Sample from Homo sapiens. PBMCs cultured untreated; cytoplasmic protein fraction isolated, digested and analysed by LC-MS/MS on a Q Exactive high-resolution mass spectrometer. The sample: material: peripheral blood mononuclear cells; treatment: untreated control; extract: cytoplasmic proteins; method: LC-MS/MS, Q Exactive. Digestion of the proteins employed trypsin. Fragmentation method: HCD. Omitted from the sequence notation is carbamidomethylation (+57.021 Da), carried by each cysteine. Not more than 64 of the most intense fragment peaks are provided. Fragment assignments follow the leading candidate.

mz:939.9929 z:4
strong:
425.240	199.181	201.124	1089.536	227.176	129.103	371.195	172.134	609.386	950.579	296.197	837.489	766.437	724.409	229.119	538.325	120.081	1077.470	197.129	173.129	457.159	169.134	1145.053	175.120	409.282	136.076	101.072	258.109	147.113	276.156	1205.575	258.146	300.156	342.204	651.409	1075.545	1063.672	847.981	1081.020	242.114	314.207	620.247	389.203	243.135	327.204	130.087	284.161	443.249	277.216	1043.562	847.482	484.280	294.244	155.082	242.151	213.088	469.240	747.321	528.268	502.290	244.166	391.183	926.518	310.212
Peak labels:
147.113,y1 +K
276.156,y2 +E
391.183,y3 +D
620.247,y5 +ND
1077.470,y9
1205.575,y10 +K
1089.536,y19(2+)
201.124,b2 +IS
389.203,b4 +TS
502.290,b5 +L
926.518,b9
129.103,y1-H2O
130.087,y1-NH3
258.146,y2-H2O
1081.020,y19-NH3(2+)
1145.053,y20-NH3(2+)
284.161,b3-H2O
371.195,b4-H2O
484.280,b5-H2O
173.129,a2
242.114,int PGS
300.156,int IDA
310.212,int LPV
342.204,int LDL
425.240,int PVLD
469.240,int PGSIN
538.325,int PVLDL
651.409,int PVLDLI
101.072,Imm-Q
136.076,Imm-Y
First choice: ISTSLPVLDLIDAIQPGSINYDLLKTENLNDDEK
Match confidence: 90%
Chemical formula: C165H270N40O59
Monoisotopic mass: 3755.9357 Da
Intensity explained: 47%
Source protein: Plastin-2 (LCP1, P13796)
Location: 546-579
Organism: Homo sapiens